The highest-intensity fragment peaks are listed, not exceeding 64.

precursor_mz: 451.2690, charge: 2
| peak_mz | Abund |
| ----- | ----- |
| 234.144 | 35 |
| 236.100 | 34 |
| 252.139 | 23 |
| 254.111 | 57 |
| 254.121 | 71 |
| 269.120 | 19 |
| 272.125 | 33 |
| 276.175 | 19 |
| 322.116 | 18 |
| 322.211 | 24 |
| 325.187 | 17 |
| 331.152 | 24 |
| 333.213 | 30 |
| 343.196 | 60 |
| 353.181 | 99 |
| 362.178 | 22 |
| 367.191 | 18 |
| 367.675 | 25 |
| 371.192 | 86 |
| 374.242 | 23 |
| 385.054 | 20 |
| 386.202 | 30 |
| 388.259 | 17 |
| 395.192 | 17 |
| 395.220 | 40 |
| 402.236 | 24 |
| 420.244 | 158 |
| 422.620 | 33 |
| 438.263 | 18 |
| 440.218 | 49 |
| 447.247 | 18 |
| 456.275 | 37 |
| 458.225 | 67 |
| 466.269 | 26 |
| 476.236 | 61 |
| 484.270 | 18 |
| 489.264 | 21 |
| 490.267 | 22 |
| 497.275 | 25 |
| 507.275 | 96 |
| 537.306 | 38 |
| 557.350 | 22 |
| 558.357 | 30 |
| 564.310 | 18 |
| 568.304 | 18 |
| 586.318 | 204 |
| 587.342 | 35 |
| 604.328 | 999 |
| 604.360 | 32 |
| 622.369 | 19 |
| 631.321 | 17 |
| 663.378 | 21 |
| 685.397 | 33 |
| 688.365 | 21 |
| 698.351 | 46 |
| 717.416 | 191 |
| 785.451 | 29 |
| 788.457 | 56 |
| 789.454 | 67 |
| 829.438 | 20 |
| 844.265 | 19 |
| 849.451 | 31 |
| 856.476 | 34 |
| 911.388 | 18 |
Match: LAIPSSVSK
Confidence: firm
Not ruled out: -
Chemical formula: C40H72N10O13; Matched intensity: 58%; Bond coverage: 7 of 8; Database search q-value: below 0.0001; Source protein: Uncharacterized J domain-containing protein C63.03 (SPCC63.03, Q9Y7T0); Residues: 555-563; Species: Schizosaccharomyces pombe
Matched peaks: y2 = 234.144, PSS-H2O internal = 254.111, PSS internal = 272.125, y3 = 333.213, PSSV internal = 371.192, y4-H2O = 402.236, y4 = 420.244, PSSVS internal = 458.225, y5-H2O = 489.264, y5 = 507.275, y6-H2O = 586.318, y6 = 604.328, y7 = 717.416, y8 = 788.457

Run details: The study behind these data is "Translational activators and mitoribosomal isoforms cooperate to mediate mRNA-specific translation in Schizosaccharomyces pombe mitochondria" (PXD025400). The sample was taken from Schizosaccharomyces pombe 927. Sample conditions: material: mitochondria; extract: anti-cMyc immunoprecipitate. The peptides come from proteins digested with trypsin. MS/MS acquired on timsTOF Pro.